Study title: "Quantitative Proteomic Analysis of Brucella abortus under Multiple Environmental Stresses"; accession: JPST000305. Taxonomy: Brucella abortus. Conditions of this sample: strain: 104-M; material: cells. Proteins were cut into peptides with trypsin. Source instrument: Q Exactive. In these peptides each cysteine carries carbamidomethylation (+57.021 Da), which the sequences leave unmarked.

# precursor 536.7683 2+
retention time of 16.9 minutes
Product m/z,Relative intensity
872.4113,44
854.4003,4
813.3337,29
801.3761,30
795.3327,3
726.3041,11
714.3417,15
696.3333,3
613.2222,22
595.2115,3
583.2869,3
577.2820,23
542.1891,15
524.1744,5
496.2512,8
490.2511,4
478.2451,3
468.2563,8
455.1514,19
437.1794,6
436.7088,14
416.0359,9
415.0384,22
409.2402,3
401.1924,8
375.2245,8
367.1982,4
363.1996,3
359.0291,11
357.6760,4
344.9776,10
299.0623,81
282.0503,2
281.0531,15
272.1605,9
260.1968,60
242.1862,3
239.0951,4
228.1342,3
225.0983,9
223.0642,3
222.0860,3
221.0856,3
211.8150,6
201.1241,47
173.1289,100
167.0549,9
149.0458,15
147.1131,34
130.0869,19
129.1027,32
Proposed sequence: SLASHSDDLK [high]
Elemental formula: C44H73N13O18
Monoisotopic mass: 1071.5197 Da
Cleavages seen: 8 of 9
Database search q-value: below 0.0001
Protein match: DUF883 domain-containing protein (BruAb1_1188, Q57CV8)
Protein positions: 30-39
Species: Brucella abortus
Measured neutral mass: 1071.522 Da
Annotation: a2 at 173.1289, y2 at 260.1968, b2 at 201.1241, y8 at 872.4113, y1 at 147.1131, y1-H2O at 129.1027, y7 at 801.3761, b8 at 813.3337, y5 at 577.2820, int(HSDD) at 455.1514, y1-NH3 at 130.0869, y6 at 714.3417, y8 2+ at 436.7088, int(SH) at 225.0983, b3 at 272.1605, b5 at 496.2512, a5 at 468.2563, y7 2+ at 401.1924, y3 at 375.2245, y6 2+ at 357.6760, y8-H2O at 854.4003, y4 at 490.2511, b8-H2O at 795.3327, y2-H2O at 242.1862, b6 at 583.2869, b5-H2O at 478.2451, y6-H2O at 696.3333